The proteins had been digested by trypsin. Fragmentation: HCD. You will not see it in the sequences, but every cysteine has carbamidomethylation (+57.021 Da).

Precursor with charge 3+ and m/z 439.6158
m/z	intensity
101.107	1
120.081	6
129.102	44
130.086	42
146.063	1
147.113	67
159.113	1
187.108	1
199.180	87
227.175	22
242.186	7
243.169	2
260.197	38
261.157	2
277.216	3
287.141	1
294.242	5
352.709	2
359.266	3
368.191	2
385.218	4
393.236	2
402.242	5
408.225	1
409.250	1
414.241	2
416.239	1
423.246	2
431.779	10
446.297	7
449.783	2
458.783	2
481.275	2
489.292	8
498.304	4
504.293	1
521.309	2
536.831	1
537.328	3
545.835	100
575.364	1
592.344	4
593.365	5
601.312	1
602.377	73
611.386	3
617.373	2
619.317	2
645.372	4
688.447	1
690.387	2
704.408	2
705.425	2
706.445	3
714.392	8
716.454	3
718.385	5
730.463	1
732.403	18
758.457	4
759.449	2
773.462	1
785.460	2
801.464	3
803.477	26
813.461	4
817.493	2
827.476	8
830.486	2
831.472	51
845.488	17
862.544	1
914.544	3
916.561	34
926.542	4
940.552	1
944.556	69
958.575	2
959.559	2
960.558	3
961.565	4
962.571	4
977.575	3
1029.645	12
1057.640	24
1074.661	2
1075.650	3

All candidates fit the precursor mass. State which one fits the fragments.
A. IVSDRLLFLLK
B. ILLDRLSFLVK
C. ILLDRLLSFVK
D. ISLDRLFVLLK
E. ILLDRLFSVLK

Chosen: E (ILLDRLFSVLK). Tally of matched b and y ions: 5 for A, 13 for B, 11 for C, 7 for D and 16 for E.

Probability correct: 99%
Matched peaks:
mz,ion
101.107,imm(K)
120.081,imm(F)
129.102,y1-H2O
130.086,y1-NH3
147.113,y1
159.113,internal SV-CO
187.108,internal SV
199.180,a2
227.175,b2
242.186,y2-H2O
243.169,y2-NH3
260.197,y2
261.157,internal LF
359.266,y3
385.218,internal LDR
431.779,y7 2+
446.297,y4
489.292,y8 2+
498.304,internal LLDR
504.293,internal RLFS
536.831,y9-H2O 2+
545.835,y9 2+
593.365,y5
602.377,y10 2+
611.386,b5
706.445,y6
862.544,y7
940.552,b8-H2O
958.575,b8
959.559,y8-H2O
960.558,y8-NH3
977.575,y8
1029.645,a9
1057.640,b9